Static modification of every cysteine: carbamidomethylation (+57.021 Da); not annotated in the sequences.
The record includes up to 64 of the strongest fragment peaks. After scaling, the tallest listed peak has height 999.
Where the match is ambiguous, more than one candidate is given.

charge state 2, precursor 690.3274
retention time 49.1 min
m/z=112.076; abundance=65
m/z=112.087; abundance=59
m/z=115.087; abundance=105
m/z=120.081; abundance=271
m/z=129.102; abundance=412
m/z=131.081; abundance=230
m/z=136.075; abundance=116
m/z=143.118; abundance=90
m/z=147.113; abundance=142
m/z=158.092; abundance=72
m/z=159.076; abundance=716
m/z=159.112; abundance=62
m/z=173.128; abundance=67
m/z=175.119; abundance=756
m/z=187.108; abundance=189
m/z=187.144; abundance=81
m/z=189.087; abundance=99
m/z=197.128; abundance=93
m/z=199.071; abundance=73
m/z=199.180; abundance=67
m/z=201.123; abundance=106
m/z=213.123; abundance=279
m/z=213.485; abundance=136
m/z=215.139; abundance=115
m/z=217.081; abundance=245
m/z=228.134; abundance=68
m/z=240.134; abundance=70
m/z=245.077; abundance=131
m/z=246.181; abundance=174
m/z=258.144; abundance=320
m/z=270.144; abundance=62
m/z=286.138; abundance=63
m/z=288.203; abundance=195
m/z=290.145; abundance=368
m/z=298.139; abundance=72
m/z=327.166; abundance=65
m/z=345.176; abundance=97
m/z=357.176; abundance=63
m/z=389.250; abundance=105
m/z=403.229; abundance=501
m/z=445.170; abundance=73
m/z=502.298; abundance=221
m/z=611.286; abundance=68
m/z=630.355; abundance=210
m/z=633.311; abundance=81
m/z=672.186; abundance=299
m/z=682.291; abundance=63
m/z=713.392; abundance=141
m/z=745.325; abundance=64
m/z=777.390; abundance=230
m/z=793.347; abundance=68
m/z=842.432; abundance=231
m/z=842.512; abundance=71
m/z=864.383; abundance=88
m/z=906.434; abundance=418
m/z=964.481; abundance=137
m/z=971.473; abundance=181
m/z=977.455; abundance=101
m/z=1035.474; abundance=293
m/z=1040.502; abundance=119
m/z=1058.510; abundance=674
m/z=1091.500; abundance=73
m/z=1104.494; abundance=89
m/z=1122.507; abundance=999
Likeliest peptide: SAVSEEM(ox)QVLDR [confident, 99%]
Mods: oxidation on M7
Share of listed intensity explained: 65%
Bonds covered: 10 of 11
Protein: Collagen alpha-1(XXVII) chain B (col27a1b, A0A2B4SXQ8)
Position in protein: 983-994
Organism: Stylophora pistillata
Neutral mass: 1378.640 Da
Stretches of unproven order: S1-A2
Fragment matches: 1122.507: y9; 175.119: y1; 159.076: b2; 1058.510: y9-CH4SO; 403.229: y3; 906.434: y7; 290.145: y2; 258.144: b3; 1035.474: y8; 217.081: internal SE; 842.432: y7-CH4SO; 777.390: y6; 131.081: a2; 502.298: y4; 630.355: y5; 187.108: internal VS; 971.473: y8-CH4SO; 713.392: y6-CH4SO; 189.087: internal SE-CO; 345.176: b4; 1104.494: y9-H2O; 199.071: internal SE-H2O; 158.092: y1-NH3; 240.134: b3-H2O; 228.134: internal QV; 611.286: y10 2+; 327.166: b4-H2O; 159.112: internal VS-CO; 112.087: imm R-NH3

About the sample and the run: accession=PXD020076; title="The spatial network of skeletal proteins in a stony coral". The sample was obtained from Stylophora pistillata. Sample conditions: material: skeleton (cleaned skeletal powder); treatment: BS3 cross-linking; extract: EDTA-insoluble skeletal organic matrix. Protease: trypsin. The peptides were measured on Q Exactive HF.